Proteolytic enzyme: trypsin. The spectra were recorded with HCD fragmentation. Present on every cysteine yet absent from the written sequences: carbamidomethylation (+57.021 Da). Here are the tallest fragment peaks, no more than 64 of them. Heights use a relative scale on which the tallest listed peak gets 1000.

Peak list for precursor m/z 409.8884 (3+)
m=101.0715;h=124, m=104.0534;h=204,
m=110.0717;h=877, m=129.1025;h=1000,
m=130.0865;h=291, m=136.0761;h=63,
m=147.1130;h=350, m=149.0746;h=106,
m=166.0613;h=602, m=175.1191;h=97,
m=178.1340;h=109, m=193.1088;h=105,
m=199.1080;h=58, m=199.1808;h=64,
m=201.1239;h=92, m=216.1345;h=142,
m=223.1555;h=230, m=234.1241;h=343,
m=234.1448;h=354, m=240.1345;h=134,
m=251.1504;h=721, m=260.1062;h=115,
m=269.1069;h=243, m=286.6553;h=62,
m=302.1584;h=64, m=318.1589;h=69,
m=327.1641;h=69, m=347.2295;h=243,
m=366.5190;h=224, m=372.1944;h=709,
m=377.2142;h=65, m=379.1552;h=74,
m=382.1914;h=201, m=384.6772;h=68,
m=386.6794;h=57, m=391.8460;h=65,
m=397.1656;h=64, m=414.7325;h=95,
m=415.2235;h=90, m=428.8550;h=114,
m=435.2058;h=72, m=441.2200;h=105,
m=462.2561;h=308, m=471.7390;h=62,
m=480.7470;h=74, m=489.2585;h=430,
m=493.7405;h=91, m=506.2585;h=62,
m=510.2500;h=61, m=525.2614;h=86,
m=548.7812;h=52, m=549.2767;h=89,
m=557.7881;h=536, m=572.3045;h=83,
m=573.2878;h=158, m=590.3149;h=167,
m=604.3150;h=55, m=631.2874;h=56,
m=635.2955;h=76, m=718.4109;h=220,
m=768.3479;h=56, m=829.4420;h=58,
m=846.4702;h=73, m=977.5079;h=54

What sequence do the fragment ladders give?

Charge 3+ and m/z 409.8884 put the neutral mass of the precursor at 1226.643 Da.

Starting from water plus a proton (19.018), the y series reads from the C-terminus:
y1 147.1130: +128.0952 = K
y2 234.1448: +87.0318 = S
y3 347.2295: +113.0847 = L/I
y4 462.2561: +115.0266 = D
y5 590.3149: +128.0588 = Q
y6 718.4109: +128.0960 = K
y7 846.4702: +128.0593 = Q
y8 977.5079: +131.0377 = M
From the end of the y ladder to the whole peptide (MH+): 250.14 = possibly H + L/I

b-ion series, N-terminus onward, starting at 1.007 (a proton):
b2 251.1504: +250.1431 = possibly H + L/I
b3 382.1914: +131.0410 = M
b4 510.2500: +128.0586 = Q

Sequence with mass gaps: <250.1431>MQKQDLSK. Read L as L or I.

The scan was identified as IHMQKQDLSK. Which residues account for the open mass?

IH weighs 250.143, for the gap of 250.1431.
The whole peptide comes to 1226.644 Da, against 1226.643 measured.

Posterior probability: 99%
Explained peaks: y1-H2O+ 129.1025, imm H 110.0717, b2+ 251.1504, y9+++ 372.1944, y9++ 557.7881, y8++ 489.2585, y2+ 234.1448, y1+ 147.1130, y4+ 462.2561, y1-NH3+ 130.0865, int HM 269.1069, y3+ 347.2295, a2+ 223.1555, y6+ 718.4109, imm M 104.0534, b3+ 382.1914, y5+ 590.3149, y5-NH3+ 573.2878, y2-H2O+ 216.1345, imm Q 101.0715, int MQ 260.1062, b7++ 441.2200, y7-H2O++ 414.7325, int LS 201.1239, y7-NH3++ 415.2235, y9-NH3++ 549.2767, int HMQK 525.2614, y5-H2O+ 572.3045, y8-NH3++ 480.7470, y7+ 846.4702, int HMQ 397.1656, y5-H2O++ 286.6553, b4+ 510.2500, y7-NH3+ 829.4420, y8+ 977.5079, y9-H2O++ 548.7812